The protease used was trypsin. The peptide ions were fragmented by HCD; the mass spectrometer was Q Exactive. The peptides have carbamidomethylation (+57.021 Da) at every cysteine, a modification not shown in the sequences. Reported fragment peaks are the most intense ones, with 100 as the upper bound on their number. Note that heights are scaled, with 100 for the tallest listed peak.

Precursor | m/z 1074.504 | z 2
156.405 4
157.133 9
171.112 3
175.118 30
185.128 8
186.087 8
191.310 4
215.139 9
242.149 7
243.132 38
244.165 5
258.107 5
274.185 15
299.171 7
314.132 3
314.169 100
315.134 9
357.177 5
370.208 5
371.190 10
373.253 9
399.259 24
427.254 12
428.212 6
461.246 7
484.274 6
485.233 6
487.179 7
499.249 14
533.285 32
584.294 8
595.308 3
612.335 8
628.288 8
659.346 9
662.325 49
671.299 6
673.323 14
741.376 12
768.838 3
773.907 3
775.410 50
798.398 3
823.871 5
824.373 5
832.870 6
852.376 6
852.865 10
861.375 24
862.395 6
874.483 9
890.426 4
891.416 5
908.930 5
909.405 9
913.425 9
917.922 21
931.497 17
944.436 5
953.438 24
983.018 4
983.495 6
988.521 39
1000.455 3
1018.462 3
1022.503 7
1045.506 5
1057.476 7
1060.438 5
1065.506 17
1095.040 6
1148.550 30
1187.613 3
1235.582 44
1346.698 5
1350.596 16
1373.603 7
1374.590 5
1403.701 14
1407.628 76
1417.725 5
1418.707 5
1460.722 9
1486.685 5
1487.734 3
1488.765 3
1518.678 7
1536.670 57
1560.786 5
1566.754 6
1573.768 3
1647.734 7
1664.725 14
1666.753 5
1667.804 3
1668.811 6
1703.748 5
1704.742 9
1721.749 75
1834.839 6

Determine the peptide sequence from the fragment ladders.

A neutral mass of 2146.993 Da follows from the precursor at m/z 1074.504 with charge 2+.

y ladder as read from the C-terminus, with water plus a proton (19.018) as the base:
y1 175.118: +156.100 = R
y2 274.185: +99.067 = V
y3 373.253: +99.068 = V
y4 533.285: +160.032 = C(+57.02)
y5 662.325: +129.040 = E
y6 775.410: +113.085 = L/I
y7 874.483: +99.073 = V
y8 931.497: +57.014 = G
y9 988.521: +57.024 = G
y10 1148.550: +160.029 = C(+57.02)
y11 1235.582: +87.032 = S
y12 1350.596: +115.014 = D
y13 1407.628: +57.032 = G
y14 1536.670: +129.042 = E
y15 1664.725: +128.055 = Q
y16 1721.749: +57.024 = G
y17 1834.839: +113.090 = L/I
Final y -> MH+: 313.16 = a stretch of undetermined residues

Take a proton (1.007) as the start and read the b series from the N-terminus:
b2 243.132: +242.125 = a gap that could be E + L/I, or K + N
b3 314.169: +71.037 = A
b4 427.254: +113.085 = L/I
b5 484.274: +57.020 = G
b6 612.335: +128.061 = Q
b7 741.376: +129.041 = E
b8 798.398: +57.022 = G
b9 913.425: +115.027 = D
b10 1000.455: +87.030 = S
b? 1373.603: +373.148 = a stretch of undetermined residues
b? 1486.685: +113.082 = L/I

Reading, N- to C-terminus: {242.125}ALGQEGDSCGGVLECVVR (unresolved stretches are given as masses). Read L as L or I.

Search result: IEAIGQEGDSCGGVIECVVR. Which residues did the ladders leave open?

IE accounts for the 242.125 gap (calc. 242.127).
Its calculated mass is 2146.999 Da, and the precursor gives 2146.993.

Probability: 0.99
Peak annotations: 157.133 int AI-CO | 171.112 int IG | 175.118 y1 | 185.128 int AI | 186.087 int GQ | 215.139 a2 | 242.149 int AIG | 243.132 b2 | 258.107 int QE | 274.185 y2 | 299.171 int IGQ | 314.169 b3 | 370.208 int AIGQ | 371.190 int EAIG | 373.253 y3 | 399.259 a4 | 427.254 b4 | 428.212 int IGQE | 484.274 b5 | 533.285 y4 | 595.308 b6-NH3 | 612.335 b6 | 662.325 y5 | 741.376 b7 | 768.838 y14²⁺ | 775.410 y6 | 798.398 b8 | 823.871 y15-H2O²⁺ | 824.373 y15-H2O²⁺ 13C | 832.870 y15²⁺ | 852.376 y16-H2O²⁺ | 852.865 y16-NH3²⁺ | 861.375 y16²⁺ | 874.483 y7 | 909.405 y17-NH3²⁺ | 913.425 b9 | 917.922 y17²⁺ | 931.497 y8 | 944.436 y18-H2O²⁺ | 953.438 y18²⁺ | 988.521 y9 | 1000.455 b10 | 1065.506 p-H2O²⁺ | 1148.550 y10 | 1235.582 y11 | 1350.596 y12 | 1373.603 b14 | 1407.628 y13 | 1486.685 b15 | 1518.678 y14-H2O | 1536.670 y14 | 1664.725 y15 | 1703.748 y16-H2O | 1704.742 y16-NH3 | 1721.749 y16 | 1834.839 y17